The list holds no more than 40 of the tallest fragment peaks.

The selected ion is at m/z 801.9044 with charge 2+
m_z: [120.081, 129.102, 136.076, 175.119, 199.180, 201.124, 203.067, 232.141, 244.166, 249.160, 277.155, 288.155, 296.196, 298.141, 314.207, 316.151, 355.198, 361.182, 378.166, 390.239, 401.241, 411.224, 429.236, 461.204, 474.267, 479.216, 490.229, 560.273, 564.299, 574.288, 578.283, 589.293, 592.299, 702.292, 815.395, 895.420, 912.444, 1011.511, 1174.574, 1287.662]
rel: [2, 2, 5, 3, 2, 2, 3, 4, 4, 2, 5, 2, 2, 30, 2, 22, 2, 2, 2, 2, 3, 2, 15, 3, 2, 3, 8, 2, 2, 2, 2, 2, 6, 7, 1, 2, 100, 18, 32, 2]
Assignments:
y1 +R	175.119
y2 +G	232.141
y3 +E	361.182
y4 +E	490.229
y7 +LPD	815.395
y8 +P	912.444
y9 +V	1011.511
y10 +Y	1174.574
y11 +I	1287.662
b2 +DS	203.067
b3 +L	316.151
b4 +I	429.236
b5 +Y	592.299
y8-NH3	895.420
b3-H2O	298.141
b4-H2O	411.224
b5-H2O	574.288
a3	288.155
a4	401.241
a5	564.299
int SL	201.124
int IY-CO	249.160
int IY	277.155
int SLI-H2O	296.196
int SLI	314.207
int LIY	390.239
Y immonium	136.076
Peptide: DSLIYVPLPDEEGR (99%)
Modified residues: none; Formula: C71H111N17O25; Calculated monoisotopic mass: 1601.7937 Da; Precursor mass error: +0.3 ppm; Intensity explained: 89%; Bonds covered: 10 of 13; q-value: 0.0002; Source protein: Cell division control protein 48 (BJF96_g9658, A0A2J8CQ02); Species: Verticillium dahliae; Measured neutral mass: 1601.794 Da; Cleavage: one end was not made by the enzyme; Order taken from the database: D1-S2, L8-D10

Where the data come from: The sample was prepared from Verticillium dahliae JR2. Sample conditions: strain: JR2; material: mycelium; medium: simulated xylem medium; time: 2 days; extract: GFP pull-down eluate. Proteolysis: trypsin. Acquired on Q Exactive HF. Fragments with a clear isotope pattern were recalculated as singly charged ions.